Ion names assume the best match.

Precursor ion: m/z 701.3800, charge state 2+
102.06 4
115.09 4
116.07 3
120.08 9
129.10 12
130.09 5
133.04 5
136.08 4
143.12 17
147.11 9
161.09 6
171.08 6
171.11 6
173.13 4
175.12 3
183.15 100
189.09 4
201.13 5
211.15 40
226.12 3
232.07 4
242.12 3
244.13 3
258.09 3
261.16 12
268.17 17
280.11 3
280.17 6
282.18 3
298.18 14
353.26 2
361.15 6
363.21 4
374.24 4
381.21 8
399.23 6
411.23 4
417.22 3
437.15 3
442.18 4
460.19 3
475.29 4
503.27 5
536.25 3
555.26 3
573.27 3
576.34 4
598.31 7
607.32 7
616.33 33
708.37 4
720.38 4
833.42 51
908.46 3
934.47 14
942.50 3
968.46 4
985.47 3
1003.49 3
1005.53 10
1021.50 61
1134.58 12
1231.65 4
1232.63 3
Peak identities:
| m/z | ion |
|---|---|
| 129.10 | y1-H2O |
| 130.09 | y1-NH3 |
| 133.04 | imm C(cam) |
| 143.12 | a2 |
| 147.11 | y1 |
| 161.09 | internal ST-CO |
| 171.08 | internal ST-H2O |
| 171.11 | b2 |
| 173.13 | internal IS-CO |
| 183.15 | internal LP-CO |
| 189.09 | internal ST |
| 201.13 | internal IS |
| 211.15 | internal LP |
| 244.13 | y2-NH3 |
| 258.09 | internal PC(cam) |
| 261.16 | y2 |
| 268.17 | b3 |
| 280.17 | internal PIS-H2O |
| 298.18 | internal PIS |
| 374.24 | y3 |
| 399.23 | internal PIST |
| 417.22 | y7 2+ |
| 460.19 | internal TPC(cam)T |
| 475.29 | y4 |
| 573.27 | internal PC(cam)TTI |
| 576.34 | y5 |
| 607.32 | y11-H2O 2+ |
| 616.33 | y11 2+ |
| 833.42 | y7 |
| 934.47 | y8 |
| 1003.49 | y9-H2O |
| 1021.50 | y9 |
| 1134.58 | y10 |
| 1231.65 | y11 |
Possible sequences:
- GLPISTPC(cam)TTINK	secure
Elemental formula: C60H104N16O20S | Precursor mass error: +8.6 ppm | Bond coverage: 10 of 12 | Protein: Acetyl-CoA acetyltransferase, mitochondrial (ACAT1, P24752) | Location: 112-124 | Observed mass: 1400.745 Da | Order not shown by the fragments: G1-L2, P7-C8

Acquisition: The specimen is from Homo sapiens. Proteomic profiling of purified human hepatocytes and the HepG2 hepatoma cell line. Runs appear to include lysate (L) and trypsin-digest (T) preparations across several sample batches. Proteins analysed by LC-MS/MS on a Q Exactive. Conditions of this sample: method: Q Exactive, LC-MS/MS. Fragmentation = HCD.